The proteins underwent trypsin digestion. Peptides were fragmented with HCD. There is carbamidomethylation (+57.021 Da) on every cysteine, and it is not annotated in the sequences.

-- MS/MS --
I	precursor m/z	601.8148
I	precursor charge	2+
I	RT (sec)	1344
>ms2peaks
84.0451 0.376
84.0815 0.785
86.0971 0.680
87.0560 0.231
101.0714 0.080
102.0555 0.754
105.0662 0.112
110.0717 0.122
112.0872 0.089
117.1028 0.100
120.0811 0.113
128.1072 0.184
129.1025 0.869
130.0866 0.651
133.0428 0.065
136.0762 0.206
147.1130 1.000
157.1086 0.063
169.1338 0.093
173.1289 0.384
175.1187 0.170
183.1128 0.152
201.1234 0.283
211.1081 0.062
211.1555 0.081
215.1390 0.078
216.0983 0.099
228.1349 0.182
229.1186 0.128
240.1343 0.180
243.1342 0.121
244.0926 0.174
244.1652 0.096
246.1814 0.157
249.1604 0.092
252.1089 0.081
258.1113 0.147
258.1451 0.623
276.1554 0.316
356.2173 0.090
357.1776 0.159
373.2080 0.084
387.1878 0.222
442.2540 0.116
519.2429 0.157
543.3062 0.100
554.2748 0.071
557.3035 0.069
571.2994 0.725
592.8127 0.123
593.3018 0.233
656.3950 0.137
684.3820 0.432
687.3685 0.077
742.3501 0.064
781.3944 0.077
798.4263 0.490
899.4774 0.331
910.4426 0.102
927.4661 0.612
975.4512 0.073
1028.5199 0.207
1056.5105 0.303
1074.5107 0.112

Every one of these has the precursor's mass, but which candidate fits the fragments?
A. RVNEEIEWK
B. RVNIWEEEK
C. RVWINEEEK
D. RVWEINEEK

Chosen: D (RVWEINEEK). Ion matches (b and y): 2 for A, 5 for B, 6 for C and 9 for D.

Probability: 99%
Annotated peaks:
84.0451	imm E-H2O
84.0815	imm K-NH3
86.0971	imm L/I
87.0560	imm N
102.0555	imm E
112.0872	imm R-NH3
129.1025	y1-H2O
130.0866	y1-NH3
147.1130	y1
215.1390	internal EI-CO
216.0983	internal NE-CO
228.1349	internal IN
243.1342	internal EI
244.0926	internal NE
258.1451	y2-H2O
276.1554	y2
357.1776	internal EIN
387.1878	y3-H2O
442.2540	b3
519.2429	y4
543.3062	a4
554.2748	b4-NH3
571.2994	b4
592.8127	parent-H2O++
593.3018	parent-NH3++
684.3820	b5
781.3944	b6-NH3
798.4263	b6
899.4774	a7
910.4426	b7-NH3
927.4661	b7
1028.5199	a8
1056.5105	b8